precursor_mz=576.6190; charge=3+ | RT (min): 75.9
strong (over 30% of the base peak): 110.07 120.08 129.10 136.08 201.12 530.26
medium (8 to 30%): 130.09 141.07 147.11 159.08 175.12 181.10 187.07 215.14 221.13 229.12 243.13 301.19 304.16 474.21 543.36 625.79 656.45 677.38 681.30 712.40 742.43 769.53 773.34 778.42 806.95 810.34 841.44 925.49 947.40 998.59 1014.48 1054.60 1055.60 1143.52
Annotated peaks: y1 +R 175.12, y2 +E 304.16, y4 +PE 530.26, y6 +QD 773.34, y8 +LQ 1014.48, y9 +E 1143.52, b2 +ID 229.12, a2 201.12
Likeliest peptide: IDLDKELQQDPEER
P(correct): 99%
Error: -1.3 ppm
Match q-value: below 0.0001
Species: Mus musculus
Precursor neutral mass: 1726.835 Da
Order not fixed by the main ion series: I1-D2, L3-K5, L7-Q8, Q9-D10, P11-E12

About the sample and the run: The sample under study is from Mus musculus. Digest: trypsin. Which instrument and fragmentation? Orbitrap Exploris 480 and HCD.